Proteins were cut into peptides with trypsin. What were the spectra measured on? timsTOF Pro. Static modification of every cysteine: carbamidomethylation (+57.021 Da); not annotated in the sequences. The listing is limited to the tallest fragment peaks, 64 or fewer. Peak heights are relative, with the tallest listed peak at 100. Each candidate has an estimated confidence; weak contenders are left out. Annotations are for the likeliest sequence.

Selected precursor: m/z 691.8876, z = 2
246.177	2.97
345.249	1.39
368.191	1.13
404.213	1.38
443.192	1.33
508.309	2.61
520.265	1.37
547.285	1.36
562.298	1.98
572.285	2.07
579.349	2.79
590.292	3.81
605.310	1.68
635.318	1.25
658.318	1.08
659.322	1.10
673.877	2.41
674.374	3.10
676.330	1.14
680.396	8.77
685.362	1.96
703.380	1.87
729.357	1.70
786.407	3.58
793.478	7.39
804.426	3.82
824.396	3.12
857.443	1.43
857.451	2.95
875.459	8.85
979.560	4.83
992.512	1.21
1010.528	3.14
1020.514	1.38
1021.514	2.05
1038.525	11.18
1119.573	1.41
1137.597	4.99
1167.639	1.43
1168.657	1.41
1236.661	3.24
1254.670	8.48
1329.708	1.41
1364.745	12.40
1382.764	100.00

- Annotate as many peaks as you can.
  345.249 → y3
404.213 → b4
508.309 → y4
562.298 → a5
572.285 → b5-H2O
579.349 → y5
590.292 → b5
680.396 → y6
685.362 → b6-H2O
703.380 → b6
786.407 → b7-H2O
793.478 → y7
804.426 → b7
857.451 → b8-H2O
875.459 → b8
979.560 → y8
1010.528 → a9
1020.514 → b9-H2O
1038.525 → b9
1119.573 → b10-H2O
1137.597 → b10
1167.639 → y10
1236.661 → b11
1254.670 → y11
1382.764 → prec

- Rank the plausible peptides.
  * KSSTWLTAYVVK	0.99

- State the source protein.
  Complement C3 (LOC110517348, A0A8C7PBV1, Oncorhynchus mykiss), residues 1075 to 1086; it is shared, with other genes numbering 3.